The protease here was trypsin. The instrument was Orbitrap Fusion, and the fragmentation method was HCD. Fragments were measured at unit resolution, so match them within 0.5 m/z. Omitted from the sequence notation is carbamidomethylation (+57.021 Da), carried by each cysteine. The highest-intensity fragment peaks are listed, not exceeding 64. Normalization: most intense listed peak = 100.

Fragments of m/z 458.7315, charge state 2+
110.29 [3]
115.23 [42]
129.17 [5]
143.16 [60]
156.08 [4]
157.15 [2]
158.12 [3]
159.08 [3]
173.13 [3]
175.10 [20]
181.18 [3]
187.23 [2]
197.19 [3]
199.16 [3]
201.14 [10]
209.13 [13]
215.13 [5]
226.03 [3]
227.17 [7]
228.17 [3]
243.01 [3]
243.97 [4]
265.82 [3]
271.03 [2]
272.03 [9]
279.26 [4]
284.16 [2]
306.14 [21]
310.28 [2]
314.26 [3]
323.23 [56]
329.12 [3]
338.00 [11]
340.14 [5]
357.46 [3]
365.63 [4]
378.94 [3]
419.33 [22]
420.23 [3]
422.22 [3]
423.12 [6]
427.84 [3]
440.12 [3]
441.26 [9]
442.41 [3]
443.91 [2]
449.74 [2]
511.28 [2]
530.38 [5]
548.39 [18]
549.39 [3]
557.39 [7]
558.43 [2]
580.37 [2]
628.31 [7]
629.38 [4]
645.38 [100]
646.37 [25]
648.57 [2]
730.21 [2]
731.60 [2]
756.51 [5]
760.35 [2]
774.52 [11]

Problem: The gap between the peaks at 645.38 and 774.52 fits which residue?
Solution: Difference 129.14, in line with glutamate (E) (residue mass 129.04).

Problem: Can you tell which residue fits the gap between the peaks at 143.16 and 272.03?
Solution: gap=128.87; residue=glutamate (E); residue mass=129.04

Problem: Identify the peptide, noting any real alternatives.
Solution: AAEPEIMR (almost certain, 99%)

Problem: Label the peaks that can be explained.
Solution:
175.10  y1
306.14  y2
419.33  y3
548.39  y4
645.38  y5
323.23  y5^2
774.52  y6
143.16  b2
272.03  b3
158.12  y1-NH3
530.38  y4-H2O
628.31  y5-NH3
756.51  y6-H2O
115.23  a2
420.23  y3 iso1
549.39  y4 iso1
646.37  y5 iso1